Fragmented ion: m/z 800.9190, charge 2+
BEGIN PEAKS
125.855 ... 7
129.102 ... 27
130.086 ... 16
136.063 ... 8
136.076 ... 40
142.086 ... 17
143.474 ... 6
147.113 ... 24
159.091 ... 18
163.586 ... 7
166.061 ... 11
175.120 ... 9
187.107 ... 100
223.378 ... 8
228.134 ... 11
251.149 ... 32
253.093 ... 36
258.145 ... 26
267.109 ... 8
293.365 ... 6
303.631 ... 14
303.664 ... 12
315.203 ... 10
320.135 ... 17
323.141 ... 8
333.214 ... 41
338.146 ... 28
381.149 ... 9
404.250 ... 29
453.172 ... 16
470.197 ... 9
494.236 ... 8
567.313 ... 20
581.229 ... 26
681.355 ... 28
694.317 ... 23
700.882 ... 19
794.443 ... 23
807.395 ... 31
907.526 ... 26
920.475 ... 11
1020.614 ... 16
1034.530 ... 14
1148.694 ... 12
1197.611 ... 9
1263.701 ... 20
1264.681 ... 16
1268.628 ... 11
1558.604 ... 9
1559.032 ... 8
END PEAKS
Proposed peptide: AEHDQLLLNYAK[+58.0055]K
Confidence: 75%
Precursor neutral mass: 1599.823 Da
Fragment ions: 129.102 -> y1-H2O; 130.086 -> y1-NH3; 136.076 -> imm. Y; 147.113 -> y1; 228.134 -> LN internal; 253.093 -> HD internal; 258.145 -> AK[+58.0055] internal; 267.109 -> EH internal; 315.203 -> y2-H2O; 320.135 -> b3-H2O; 333.214 -> y2; 338.146 -> b3; 381.149 -> HDQ internal; 404.250 -> y3; 453.172 -> b4; 494.236 -> HDQL internal; 567.313 -> y4; 581.229 -> b5; 681.355 -> y5; 694.317 -> b6; 700.882 -> y11++; 794.443 -> y6; 807.395 -> b7; 907.526 -> y7; 920.475 -> b8; 1020.614 -> y8; 1034.530 -> b9; 1263.701 -> y10; 1268.628 -> b11

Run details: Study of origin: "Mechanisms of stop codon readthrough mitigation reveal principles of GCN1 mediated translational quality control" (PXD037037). Species listed for the study: Caenorhabditis elegans and Homo sapiens. Digestion enzyme: trypsin. Run on Q Exactive HF, fragmented with HCD.